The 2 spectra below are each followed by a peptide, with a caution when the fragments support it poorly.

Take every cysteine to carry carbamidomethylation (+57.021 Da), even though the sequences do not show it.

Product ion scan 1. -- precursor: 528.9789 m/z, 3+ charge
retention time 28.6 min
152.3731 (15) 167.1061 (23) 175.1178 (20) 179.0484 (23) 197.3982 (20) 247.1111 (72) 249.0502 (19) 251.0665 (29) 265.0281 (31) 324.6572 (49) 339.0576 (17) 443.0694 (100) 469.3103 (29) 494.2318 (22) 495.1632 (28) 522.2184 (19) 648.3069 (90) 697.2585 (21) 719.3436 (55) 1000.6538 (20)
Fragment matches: y1 +R = 175.1178; y4 +FGD = 494.2318; y6 +PG = 648.3069; y6²⁺ = 324.6572; y7 +A = 719.3436; b10²⁺ = 469.3103
Proposed peptide: GIVKVAAVKAPGFGDR (0.90)
Formula: C72H121N21O19 | Monoisotopic mass: 1583.9148 Da | Intensity explained: 38% | Backbone bonds with an ion: 4 of 15 | Observed mass: 1583.915 Da

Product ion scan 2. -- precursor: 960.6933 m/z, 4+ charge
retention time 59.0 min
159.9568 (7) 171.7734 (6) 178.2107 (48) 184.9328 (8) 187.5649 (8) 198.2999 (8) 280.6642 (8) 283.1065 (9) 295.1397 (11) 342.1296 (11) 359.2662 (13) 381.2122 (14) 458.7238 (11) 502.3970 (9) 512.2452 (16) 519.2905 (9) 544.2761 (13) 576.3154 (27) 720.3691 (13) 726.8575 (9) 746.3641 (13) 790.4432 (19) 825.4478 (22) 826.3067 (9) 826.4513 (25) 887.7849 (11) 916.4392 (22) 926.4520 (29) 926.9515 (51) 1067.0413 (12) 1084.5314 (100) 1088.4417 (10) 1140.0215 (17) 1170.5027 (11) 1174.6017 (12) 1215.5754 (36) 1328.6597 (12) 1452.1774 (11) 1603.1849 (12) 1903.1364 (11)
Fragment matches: y7 = 916.4392; y7²⁺ = 458.7238; y9 +PA = 1084.5314; y10 +M = 1215.5754; y11 +L = 1328.6597; y20²⁺ = 1140.0215; b12 = 1170.5027; PED internal = 342.1296
Proposed peptide: SKPEDQGAGDQGLMFGYASNETEVLMPAPICFSHR (0.60); something else (0.40)
Observed mass: 3838.744 Da

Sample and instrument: Protease used: trypsin. Peptides were fragmented with HCD and the spectra were recorded on Orbitrap Fusion Lumos.